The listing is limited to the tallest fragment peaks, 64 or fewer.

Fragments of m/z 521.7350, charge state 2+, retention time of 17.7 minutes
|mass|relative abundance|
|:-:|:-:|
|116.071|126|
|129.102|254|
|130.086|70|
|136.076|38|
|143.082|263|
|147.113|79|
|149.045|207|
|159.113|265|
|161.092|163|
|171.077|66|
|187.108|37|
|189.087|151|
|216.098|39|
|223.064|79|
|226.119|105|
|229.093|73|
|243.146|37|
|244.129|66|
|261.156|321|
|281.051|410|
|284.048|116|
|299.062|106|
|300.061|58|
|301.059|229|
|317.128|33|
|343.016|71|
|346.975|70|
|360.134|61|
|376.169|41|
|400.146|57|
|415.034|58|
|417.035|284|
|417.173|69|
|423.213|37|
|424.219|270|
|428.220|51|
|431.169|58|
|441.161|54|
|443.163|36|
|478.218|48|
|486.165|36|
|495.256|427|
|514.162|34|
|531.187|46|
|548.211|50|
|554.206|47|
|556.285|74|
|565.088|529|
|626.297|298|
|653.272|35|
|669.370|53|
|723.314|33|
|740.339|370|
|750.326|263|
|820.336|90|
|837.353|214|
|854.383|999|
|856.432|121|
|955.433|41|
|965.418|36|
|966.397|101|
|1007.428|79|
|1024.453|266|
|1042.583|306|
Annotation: 147.113 = y1 +K | 261.156 = y2 +N | 424.219 = y3 +Y | 495.256 = y4 +A | 626.297 = y5 +M | 740.339 = y6 +N | 854.383 = y7 +N | 955.433 = y8 +T | 478.218 = y8++ | 189.087 = b2 +ST | 417.173 = b4 +NN | 548.211 = b5 +M | 129.102 = y1-H2O | 130.086 = y1-NH3 | 243.146 = y2-H2O | 244.129 = y2-NH3 | 723.314 = y6-NH3 | 837.353 = y7-NH3 | 171.077 = b2-H2O | 400.146 = b4-NH3 | 531.187 = b5-NH3 | 161.092 = a2 | 216.098 = TN internal | 229.093 = NN internal | 317.128 = NMA internal | 360.134 = NNM internal | 431.169 = NNMA internal | 136.076 = immonium Y
Proposed peptide: STNNMAYNK (almost certain)
Calculated mass: 1041.4549 Da | Share of listed intensity explained: 48% | From protein: PDZ and LIM domain protein 5 (PDLIM5, Q96HC4) | Location: 119-127 | Measured neutral mass: 1041.455 Da | Residues the ladder does not order: none

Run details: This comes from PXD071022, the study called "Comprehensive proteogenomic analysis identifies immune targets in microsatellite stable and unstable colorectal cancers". Species sampled: Homo sapiens. The peptides went into the measurement without being digested by a protease. Tandem mass spectra were obtained on Orbitrap Ascend.